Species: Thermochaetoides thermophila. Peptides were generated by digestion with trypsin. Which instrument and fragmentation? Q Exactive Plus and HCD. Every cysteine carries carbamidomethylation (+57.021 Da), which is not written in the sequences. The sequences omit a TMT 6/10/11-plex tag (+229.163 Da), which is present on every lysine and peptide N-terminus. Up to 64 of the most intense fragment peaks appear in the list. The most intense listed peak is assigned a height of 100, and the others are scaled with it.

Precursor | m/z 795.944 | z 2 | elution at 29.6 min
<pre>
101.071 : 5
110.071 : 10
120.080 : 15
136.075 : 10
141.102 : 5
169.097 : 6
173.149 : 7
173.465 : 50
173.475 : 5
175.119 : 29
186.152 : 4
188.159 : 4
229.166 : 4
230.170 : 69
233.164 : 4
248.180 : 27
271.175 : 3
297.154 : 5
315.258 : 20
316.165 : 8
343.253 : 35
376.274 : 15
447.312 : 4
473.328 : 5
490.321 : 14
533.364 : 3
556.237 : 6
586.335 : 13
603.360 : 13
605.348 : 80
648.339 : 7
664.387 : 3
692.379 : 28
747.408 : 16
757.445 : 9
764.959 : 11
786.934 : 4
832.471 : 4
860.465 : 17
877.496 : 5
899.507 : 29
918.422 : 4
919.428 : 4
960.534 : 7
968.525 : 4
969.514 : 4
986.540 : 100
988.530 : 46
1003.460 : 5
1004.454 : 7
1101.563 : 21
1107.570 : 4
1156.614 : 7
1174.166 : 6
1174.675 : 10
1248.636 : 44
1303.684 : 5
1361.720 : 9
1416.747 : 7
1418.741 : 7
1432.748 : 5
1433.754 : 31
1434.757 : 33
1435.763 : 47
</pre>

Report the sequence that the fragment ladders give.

Taking the precursor at m/z 795.944 with its charge of 2+, we get a neutral mass of 1589.873 Da.

For the y series, read from the C-terminus and start from water plus a proton (19.018):
y1 175.119: +156.101 = R
y 603.360: +428.241 = unidentified residues
y 899.507: +296.147 = unidentified residues
y 986.540: +87.033 = S
y 1101.563: +115.023 = D
y 1248.636: +147.073 = F
End of the y ladder to MH+: 342.24 = L/I with the terminal +229.16

Series: b; read from: N-terminus; start: a proton (1.007):
b1 343.253: +342.246 = L/I with the terminal +229.16
b2 490.321: +147.068 = F
b3 605.348: +115.027 = D
b4 692.379: +87.031 = S
b6 860.465: +168.086 = maybe A + P; order not shown
b7 988.530: +128.065 = Q
b9 1156.614: +168.084 = maybe A + P; order not shown
b10 1303.684: +147.070 = F
What remains between the final b ion and the whole peptide (MH+, less water)? 269.19 = maybe L/I + R; order not shown

Joining the ladders at b 1303.684 and y 175.119: 113.08 = L/I

The steps fix LFDS(168.086 Da)Q(168.084 Da)FLR, where a mass stands for residues that they leave open. L stands for leucine or isoleucine, which have the same mass.

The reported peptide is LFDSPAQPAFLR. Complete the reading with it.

168.086 Da is PA, whose residues add up to 168.090.
168.084 Da is PA, whose residues add up to 168.090.
Whole peptide: calculated 1589.877 Da, measured 1589.873.

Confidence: 99%
Peak annotations:
101.071 → Q immonium
120.080 → F immonium
141.102 → internal PA-CO
169.097 → internal PA
175.119 → y1
230.170 → cleaved tag
271.175 → y2-NH3
297.154 → internal PAQ
315.258 → a1
316.165 → internal PAF
343.253 → b1
490.321 → b2
586.335 → y5-NH3
603.360 → y5
605.348 → b3
664.387 → a4
692.379 → b4
786.934 → prec-H2O^2
832.471 → a6
860.465 → b6
899.507 → y8
960.534 → a7
968.525 → y9-H2O
969.514 → y9-NH3
986.540 → y9
988.530 → b7
1101.563 → y10
1156.614 → b9
1248.636 → y11
1303.684 → b10